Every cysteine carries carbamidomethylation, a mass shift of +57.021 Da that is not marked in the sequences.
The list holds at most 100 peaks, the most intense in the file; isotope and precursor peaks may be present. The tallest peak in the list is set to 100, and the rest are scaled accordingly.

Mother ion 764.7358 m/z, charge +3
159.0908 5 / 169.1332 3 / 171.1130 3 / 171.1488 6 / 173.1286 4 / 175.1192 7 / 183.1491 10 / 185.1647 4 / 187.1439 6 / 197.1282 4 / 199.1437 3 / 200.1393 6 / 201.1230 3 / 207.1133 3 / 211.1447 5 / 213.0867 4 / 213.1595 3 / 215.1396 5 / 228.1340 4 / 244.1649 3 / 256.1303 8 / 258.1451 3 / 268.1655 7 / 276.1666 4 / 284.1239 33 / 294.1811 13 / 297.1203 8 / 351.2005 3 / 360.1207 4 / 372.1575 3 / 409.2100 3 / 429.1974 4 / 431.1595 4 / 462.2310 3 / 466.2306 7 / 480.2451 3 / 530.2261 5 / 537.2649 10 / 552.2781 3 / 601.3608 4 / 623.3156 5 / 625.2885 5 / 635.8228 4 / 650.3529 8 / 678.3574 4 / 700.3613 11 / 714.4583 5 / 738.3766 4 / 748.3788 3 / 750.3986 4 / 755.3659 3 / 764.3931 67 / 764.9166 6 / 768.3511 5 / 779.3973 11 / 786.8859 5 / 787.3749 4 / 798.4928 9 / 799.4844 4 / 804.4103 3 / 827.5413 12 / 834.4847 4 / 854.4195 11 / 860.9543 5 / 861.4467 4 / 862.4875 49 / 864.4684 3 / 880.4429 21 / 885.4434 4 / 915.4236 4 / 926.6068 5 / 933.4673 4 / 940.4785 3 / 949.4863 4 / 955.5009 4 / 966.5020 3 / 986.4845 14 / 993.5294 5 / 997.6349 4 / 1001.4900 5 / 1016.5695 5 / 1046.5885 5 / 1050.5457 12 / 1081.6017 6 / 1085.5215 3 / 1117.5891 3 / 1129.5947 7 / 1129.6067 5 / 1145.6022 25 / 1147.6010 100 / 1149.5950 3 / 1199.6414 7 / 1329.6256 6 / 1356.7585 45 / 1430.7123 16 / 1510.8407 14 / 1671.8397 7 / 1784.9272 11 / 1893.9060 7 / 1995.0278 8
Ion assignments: y2 294.1811, y3 409.2100, y4 466.2306, y5 537.2649, y6 650.3529, y7 779.3973, y8 880.4429, y9 993.5294, y10 1050.5457, y11 1147.6010, y14 1430.7123, b6 678.3574, b8 862.4875, b10 1016.5695, b11 1145.6022, y11-H2O 1129.5947, b3-NH3 268.1655, b8-CH4SO 798.4928, b11-CH4SO 1081.6017, PGE internal 284.1239
Match: KGVM[+15.9949]VFALPGEPGLTELAGDFK
P(correct): 99%
Modifications: oxidation on M4
Monoisotopic mass: 2291.1872 Da
Precursor error: -0.7 ppm
Backbone bonds with an ion: 13 of 21
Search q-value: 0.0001
Residues the ladder does not order: K1-F6, A7-L8, P9-G10, F21-K22

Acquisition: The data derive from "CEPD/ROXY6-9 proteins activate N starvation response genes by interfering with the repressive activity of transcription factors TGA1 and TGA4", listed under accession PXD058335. The sample derives from Arabidopsis thaliana. Sample details: strain: Col-0; material: root; treatment: biotin 150 µM, 1 h; extract: streptavidin pull-down of biotinylated proteins. The protease here was trypsin. Spectrometer: Q Exactive HF. The peak lists were processed by MaxQuant, which moves fragments of known charge to their 1+ m/z.